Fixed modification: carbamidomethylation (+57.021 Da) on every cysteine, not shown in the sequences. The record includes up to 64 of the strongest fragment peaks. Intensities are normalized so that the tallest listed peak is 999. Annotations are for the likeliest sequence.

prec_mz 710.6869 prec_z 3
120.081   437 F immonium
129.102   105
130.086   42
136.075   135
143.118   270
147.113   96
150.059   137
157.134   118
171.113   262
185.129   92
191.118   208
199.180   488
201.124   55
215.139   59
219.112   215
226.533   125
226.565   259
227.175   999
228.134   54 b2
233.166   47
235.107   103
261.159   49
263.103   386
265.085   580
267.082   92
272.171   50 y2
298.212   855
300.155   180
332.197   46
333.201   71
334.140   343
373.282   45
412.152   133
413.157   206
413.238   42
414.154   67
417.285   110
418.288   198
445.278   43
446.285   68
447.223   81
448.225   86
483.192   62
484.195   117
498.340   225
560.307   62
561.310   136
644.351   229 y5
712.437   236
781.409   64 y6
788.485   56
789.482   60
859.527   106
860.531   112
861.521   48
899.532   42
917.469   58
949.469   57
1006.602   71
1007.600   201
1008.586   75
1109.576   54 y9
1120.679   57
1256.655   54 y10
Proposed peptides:
  INEDM(+15.99)AALFTNLHPFQPR	fairly high, 90%
Modified residues: oxidation on M5
Matched intensity: 9%
Source protein: Probable glycine dehydrogenase (decarboxylating) subunit 2 (gcvPB, H9UCE6)
Protein positions: 80-97
Organism: Fervidobacterium pennivorans
Apparently also in the isolation window: GIELFATNSILIK, charge 2, m/z 709.92; its peaks: y1 147.113, b2 171.113, b3 300.155, y3 373.282, b4 413.238, b5 560.307, y7 788.485, y8 859.527

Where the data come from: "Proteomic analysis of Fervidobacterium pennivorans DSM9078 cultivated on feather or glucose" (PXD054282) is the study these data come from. The sample analysed here came from Fervidobacterium pennivorans DSM 9078. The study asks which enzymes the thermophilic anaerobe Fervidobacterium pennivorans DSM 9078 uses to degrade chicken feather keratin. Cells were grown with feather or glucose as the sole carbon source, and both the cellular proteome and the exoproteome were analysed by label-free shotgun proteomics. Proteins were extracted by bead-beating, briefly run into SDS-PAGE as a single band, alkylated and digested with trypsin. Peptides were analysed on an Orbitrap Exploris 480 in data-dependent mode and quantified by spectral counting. Recorded for this sample: strain: DSM 9078; genome: CP003260. Proteins were cut into peptides with trypsin. The spectra were recorded on Orbitrap Exploris 480.